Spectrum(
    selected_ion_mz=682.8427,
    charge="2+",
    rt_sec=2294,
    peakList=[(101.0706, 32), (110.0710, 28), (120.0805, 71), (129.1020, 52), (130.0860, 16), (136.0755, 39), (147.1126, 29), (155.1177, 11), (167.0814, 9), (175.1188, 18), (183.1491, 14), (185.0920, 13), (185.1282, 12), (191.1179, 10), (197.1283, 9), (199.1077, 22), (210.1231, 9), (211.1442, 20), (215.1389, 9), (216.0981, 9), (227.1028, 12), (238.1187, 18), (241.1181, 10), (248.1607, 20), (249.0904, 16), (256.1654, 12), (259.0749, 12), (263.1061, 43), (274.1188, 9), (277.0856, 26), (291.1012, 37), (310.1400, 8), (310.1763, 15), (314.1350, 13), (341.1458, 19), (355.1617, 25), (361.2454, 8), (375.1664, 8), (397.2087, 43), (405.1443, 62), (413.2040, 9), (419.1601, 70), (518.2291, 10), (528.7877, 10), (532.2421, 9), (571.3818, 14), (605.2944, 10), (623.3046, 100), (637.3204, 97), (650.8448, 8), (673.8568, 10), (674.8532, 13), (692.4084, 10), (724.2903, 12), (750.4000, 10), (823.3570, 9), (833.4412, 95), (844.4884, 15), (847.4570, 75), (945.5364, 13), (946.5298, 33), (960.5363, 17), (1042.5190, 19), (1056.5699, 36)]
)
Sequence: M(+15.99)E(+14.02)QLPLPESYK [weak, 50%]; alternatively M(+15.99)EQLPLPE(+14.02)SYK [very weak, 30%]
Localization is not certain.
Precursor neutral mass: 1363.671 Da
Assigned peaks (top candidate):
m/z 101.0706: imm. Q
m/z 129.1020: y1-H2O
m/z 130.0860: y1-NH3
m/z 136.0755: imm. Y
m/z 147.1126: y1
m/z 227.1028: b2-CH4SO
m/z 263.1061: a2
m/z 291.1012: b2
m/z 310.1763: y2
m/z 314.1350: PES internal
m/z 355.1617: b3-CH4SO
m/z 397.2087: y3
m/z 419.1601: b3
m/z 528.7877: y9-H2O^2
m/z 532.2421: b4
m/z 605.2944: y5-H2O
m/z 623.3046: y5
m/z 650.8448: precursor-CH4SO^2
m/z 833.4412: y7
m/z 946.5298: y8
m/z 1056.5699: y9-H2O

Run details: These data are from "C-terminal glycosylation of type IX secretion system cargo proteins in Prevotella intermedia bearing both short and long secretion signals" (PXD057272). Organism of origin: Prevotella intermedia ATCC 25611 = DSM 20706. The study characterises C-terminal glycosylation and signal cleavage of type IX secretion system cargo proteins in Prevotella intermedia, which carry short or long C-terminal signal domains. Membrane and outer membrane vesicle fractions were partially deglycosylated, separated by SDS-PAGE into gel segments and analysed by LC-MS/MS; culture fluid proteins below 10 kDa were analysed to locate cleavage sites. Sample conditions: strain: ATCC 25611; medium: brain-heart infusion and tryptic soy broth with hemin, vitamin K and cysteine; time: 24 h growth. Cleaved with trypsin. Spectra from Orbitrap Fusion Lumos.